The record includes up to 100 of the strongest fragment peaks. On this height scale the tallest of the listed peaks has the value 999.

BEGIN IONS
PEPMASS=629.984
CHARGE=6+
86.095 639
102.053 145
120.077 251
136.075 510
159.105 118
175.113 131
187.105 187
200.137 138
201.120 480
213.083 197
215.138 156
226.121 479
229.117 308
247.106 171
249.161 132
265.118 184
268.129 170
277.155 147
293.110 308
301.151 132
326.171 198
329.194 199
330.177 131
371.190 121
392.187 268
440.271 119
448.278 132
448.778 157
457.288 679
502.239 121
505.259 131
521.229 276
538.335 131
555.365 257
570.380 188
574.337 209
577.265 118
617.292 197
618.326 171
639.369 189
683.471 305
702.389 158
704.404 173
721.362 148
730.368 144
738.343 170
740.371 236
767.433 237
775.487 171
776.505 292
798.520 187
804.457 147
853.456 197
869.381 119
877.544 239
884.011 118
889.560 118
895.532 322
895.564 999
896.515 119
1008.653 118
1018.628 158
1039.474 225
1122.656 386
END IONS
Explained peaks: 86.095: imm(L/I), 136.075: imm(Y), 201.120: a2, 229.117: b2, 301.151: internal-SVN, 326.171: internal-DLP, 392.187: b3, 448.278: y8 2+, 457.288: y4, 521.229: b4, 570.380: y5, 617.292: internal-PQYLD, 895.532: y8, 1122.656: y10
Best hit: VEYELSEEGDEPQYLDLPSTATSVNIPDLLPGRK
Chance of being right: 60%

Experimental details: The sample was sourced from Homo sapiens. Cleaved with trypsin. MS/MS acquired on TripleTOF 5600.